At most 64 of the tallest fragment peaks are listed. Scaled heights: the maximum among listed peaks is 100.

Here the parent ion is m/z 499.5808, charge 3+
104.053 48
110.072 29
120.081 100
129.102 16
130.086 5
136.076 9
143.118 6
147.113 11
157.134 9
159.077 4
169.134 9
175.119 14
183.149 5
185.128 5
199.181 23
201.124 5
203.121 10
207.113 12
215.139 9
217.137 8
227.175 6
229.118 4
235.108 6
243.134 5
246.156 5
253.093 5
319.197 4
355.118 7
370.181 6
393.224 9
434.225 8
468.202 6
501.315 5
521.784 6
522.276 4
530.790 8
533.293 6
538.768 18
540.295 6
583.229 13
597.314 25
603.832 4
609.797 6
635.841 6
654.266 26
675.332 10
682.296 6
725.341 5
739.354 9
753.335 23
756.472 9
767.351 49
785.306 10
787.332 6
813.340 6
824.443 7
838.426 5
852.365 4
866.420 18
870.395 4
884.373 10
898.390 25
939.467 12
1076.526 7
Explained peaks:
* 175.119 = y1
* 246.156 = y2
* 393.224 = y3
* 540.295 = y4
* 597.314 = y5
* 824.443 = y7
* 939.467 = y8
* 1076.526 = y9
* 538.768 = y9++
* 675.332 = y12++
* 235.108 = b2
* 787.332 = b7
* 207.113 = a2
* 110.072 = immonium H
* 120.081 = immonium F
Top hit: FSSVHDNIGFFAR
Estimated probability: 99%
Modified residues: none | Formula: C69H97N19O19 | Calculated mass: 1495.7208 Da | Mass error: -0.2 ppm | Intensity explained: 35% | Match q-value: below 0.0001 | Source protein: Methyltransferase (H16_A2613, Q0K8H6) | Taxon: Cupriavidus necator | Order taken from the database: S3-V4

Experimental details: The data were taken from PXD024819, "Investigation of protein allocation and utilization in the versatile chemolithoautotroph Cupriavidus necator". Origin (species): Cupriavidus necator H16. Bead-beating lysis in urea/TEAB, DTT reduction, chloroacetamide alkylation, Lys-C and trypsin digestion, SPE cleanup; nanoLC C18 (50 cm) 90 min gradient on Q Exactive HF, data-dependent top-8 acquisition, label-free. Conditions of this sample: strain: H16 (DSM 428); genome: GCA_000009285.2; material: whole cells; setting: chemostat steady state; medium: minimal medium, ammonium limitation (fructose carbon source); dilution rate: 0.20 per hour. Peptides were generated by digestion with trypsin. The instrument in this experiment was Q Exactive HF; ions were fragmented by HCD.